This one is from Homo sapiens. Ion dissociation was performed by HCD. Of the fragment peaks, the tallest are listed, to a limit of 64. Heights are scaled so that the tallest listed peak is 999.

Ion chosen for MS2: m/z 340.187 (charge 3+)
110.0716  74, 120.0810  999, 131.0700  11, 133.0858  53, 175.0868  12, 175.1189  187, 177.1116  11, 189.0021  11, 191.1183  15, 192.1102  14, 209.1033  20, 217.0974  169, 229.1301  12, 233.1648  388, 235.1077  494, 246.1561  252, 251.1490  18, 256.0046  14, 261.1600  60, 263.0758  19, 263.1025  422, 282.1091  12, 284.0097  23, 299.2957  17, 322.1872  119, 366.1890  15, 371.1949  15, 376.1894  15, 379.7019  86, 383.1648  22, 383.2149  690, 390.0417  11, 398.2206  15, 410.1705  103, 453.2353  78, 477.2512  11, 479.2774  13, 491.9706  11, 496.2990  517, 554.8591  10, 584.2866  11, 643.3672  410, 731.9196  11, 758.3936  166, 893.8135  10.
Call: LFDFLHAR
Probability correct: 0.99
Mods: none
Formula: C49H71N13O11
Calculated monoisotopic mass: 1017.5396 Da
Share of listed intensity explained: 91%
Bonds covered: 7 of 7
Protein: Cytochrome b-c1 complex subunit 6, mitochondrial (UQCRH, P07919)
Protein positions: 71-78
Organism: Homo sapiens
Explained peaks:
| m/z | ion |
|---|---|
| 110.0716 | Imm-H |
| 120.0810 | Imm-F |
| 175.1189 | y1 |
| 192.1102 | y3^2+ |
| 209.1033 | internal HA |
| 229.1301 | y2-NH3 |
| 233.1648 | a2 |
| 235.1077 | internal FD-CO |
| 246.1561 | y2 |
| 251.1490 | internal LH |
| 261.1600 | b2 |
| 263.1025 | internal FD |
| 322.1872 | y5^2+ |
| 366.1890 | y3-NH3 |
| 376.1894 | b3 |
| 379.7019 | y6^2+ |
| 383.2149 | y3 |
| 398.2206 | internal FLH |
| 410.1705 | internal FDF |
| 453.2353 | y7^2+ |
| 479.2774 | y4-NH3 |
| 496.2990 | y4 |
| 643.3672 | y5 |
| 758.3936 | y6 |